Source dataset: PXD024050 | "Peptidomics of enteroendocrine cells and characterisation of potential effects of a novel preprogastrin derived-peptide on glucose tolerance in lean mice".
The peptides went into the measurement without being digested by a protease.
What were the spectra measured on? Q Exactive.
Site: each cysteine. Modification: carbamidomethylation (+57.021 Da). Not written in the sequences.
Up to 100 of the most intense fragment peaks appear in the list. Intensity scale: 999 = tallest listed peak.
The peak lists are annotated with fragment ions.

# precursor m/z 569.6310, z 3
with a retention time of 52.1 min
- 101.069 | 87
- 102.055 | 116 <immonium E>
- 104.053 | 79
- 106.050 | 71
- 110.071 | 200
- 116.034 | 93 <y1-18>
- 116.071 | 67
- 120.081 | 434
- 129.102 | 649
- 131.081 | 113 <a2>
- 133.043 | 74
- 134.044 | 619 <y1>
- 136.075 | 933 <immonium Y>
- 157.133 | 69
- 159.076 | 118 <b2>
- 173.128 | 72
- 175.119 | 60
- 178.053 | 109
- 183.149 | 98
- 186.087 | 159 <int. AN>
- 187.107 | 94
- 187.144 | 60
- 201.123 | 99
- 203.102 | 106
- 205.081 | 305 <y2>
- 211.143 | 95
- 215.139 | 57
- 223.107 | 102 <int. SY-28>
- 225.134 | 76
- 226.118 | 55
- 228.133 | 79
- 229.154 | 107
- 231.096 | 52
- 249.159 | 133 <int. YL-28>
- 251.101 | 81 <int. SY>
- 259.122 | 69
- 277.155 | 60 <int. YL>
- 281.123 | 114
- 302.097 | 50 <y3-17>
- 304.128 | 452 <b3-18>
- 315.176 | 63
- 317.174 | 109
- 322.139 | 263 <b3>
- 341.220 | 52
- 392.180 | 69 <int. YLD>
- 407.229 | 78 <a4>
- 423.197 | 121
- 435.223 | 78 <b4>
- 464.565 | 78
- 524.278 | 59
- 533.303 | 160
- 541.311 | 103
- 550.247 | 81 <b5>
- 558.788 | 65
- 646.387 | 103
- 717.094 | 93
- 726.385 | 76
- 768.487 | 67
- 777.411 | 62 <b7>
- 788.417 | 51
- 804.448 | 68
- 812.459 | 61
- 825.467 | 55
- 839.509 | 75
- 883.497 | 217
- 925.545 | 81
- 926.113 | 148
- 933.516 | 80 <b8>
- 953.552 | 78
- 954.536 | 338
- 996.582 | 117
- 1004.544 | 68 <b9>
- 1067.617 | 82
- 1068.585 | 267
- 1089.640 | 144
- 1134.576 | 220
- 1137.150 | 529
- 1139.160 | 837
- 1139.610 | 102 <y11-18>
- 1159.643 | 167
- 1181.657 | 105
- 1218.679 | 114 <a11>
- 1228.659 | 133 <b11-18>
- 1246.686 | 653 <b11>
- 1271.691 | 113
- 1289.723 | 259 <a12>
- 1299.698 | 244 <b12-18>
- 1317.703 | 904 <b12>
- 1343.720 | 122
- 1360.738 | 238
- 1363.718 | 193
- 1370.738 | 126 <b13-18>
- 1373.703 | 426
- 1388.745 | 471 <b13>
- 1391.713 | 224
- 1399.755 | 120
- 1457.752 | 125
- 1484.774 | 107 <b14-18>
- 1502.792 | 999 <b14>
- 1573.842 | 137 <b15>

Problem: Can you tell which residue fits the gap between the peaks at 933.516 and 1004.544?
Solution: The step is 71.028; alanine (A) has residue mass 71.037 and matches it.

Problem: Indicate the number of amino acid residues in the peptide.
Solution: 16 amino acid residues.

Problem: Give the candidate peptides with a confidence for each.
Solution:
1. ASYLDKVRALEAANAD (confident, 99%)

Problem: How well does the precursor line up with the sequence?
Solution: The calculated value is m/z 569.6284, and the resulting error is +4.5 ppm.

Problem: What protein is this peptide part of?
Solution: Keratin, type I cytoskeletal 13 (Krt13, P08730), residues 108 to 123.

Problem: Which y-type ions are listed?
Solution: y1 and y2.